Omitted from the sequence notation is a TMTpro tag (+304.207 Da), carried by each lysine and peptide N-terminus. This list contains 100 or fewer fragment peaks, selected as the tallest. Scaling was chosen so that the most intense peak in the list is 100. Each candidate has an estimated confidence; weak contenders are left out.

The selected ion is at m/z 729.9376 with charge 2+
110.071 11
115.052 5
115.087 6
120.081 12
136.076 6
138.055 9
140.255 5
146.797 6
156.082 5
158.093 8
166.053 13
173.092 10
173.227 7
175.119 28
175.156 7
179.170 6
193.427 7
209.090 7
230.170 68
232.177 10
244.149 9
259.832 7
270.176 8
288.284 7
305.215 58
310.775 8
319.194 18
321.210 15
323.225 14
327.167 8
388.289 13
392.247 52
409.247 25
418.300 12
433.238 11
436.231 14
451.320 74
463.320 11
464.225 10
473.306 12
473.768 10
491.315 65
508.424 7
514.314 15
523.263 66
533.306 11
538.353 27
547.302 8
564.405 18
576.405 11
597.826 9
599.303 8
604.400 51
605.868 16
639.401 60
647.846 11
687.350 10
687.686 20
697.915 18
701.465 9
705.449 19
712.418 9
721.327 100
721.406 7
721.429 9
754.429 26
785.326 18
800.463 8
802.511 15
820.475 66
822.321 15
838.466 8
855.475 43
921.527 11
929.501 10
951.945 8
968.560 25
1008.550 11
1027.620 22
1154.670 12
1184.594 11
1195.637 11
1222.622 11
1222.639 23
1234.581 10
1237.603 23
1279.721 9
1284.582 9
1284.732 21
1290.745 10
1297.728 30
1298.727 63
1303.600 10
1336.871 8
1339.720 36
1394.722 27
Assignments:
- 451.320: y1 +K
- 538.353: y2 +S
- 639.401: y3 +T
- 754.429: y4 +N(deam)
- 855.475: y5 +T
- 968.560: y6 +I
- 392.247: b1 +S
- 491.315: b2 +V
- 604.400: b3 +I
- 705.449: b4 +T
- 820.475: b5 +N(deam)
- 921.527: b6 +T
- 1008.550: b7 +S
- 473.306: b2-H2O
- 463.320: a2
- 576.405: a3
- 721.429: p-NH3++
- 305.215: cleaved tag
Ranking:
* SVITN(deam)TSK 99%
PTMs: deamidation on N5 | Intensity explained: 34% | Source protein: Dimethylaniline monooxygenase [N-oxide-forming] 2 (Fmo2, Q8K2I3) | Position in protein: 57-64 | Precursor neutral mass: 1457.861 Da

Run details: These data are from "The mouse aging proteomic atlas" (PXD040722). The analysed material came from Mus musculus. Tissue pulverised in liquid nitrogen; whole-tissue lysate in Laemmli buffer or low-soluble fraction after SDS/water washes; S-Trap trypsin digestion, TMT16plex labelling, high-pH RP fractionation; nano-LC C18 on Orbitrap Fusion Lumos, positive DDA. Sample conditions: strain: C57BL/6J; genotype: wild type; mixed in run: ages 6, 15, 24 and 30 months. Digest: trypsin. The peptides were measured on Orbitrap Fusion Lumos.